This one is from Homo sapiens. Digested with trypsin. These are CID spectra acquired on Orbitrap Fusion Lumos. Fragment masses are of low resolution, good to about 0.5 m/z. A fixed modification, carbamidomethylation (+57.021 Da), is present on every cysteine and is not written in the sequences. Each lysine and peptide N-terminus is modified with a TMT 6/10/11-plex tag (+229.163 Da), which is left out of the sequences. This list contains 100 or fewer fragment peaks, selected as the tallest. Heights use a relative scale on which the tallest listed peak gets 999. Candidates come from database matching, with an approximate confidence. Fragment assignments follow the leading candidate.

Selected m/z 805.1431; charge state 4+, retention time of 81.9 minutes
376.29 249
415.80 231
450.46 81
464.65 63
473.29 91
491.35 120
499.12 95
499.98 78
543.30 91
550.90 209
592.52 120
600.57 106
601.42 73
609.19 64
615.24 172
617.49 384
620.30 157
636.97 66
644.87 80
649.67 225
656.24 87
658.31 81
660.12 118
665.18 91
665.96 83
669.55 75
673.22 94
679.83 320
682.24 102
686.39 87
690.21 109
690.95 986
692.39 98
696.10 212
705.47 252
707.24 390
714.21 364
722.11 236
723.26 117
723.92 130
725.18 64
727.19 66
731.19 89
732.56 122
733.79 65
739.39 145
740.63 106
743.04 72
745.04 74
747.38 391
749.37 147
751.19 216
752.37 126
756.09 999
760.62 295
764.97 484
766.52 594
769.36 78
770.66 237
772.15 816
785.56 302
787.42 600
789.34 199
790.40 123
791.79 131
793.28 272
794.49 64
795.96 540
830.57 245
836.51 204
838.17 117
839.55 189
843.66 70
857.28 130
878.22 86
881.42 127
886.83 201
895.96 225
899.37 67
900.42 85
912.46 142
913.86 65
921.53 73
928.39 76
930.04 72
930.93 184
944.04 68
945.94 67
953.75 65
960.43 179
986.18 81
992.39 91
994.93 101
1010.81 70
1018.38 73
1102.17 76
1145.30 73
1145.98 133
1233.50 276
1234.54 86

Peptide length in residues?
Length: 22 residues.

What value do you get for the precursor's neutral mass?
3216.543 Da. Working: subtract the proton mass 1.00728 from the m/z, then multiply by 4.

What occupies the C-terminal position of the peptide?
It is lysine (K).

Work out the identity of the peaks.
376.29 is y1 +K | 830.57 is y3 +PK | 592.52 is y6++ +SVS(ph) | 994.93 is y13++ | 686.39 is b4 | 928.39 is b6 +LE | 550.90 is b8++ +GD | 679.83 is b10++ +EE | 839.55 is b13++ +STM | 895.96 is b14++ +L | 960.43 is b15++ +E | 787.42 is y10-H3PO4++ | 838.17 is y11-H3PO4++ | 921.53 is y12-H2O++ | 945.94 is y13-H3PO4++ | 1010.81 is y14-H3PO4++ | 764.97 is b12-H2O++ | 1102.17 is b18-H2O++

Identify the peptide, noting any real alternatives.
DHFGLEGDEESTMLEDSVS(ph)PKK [very likely]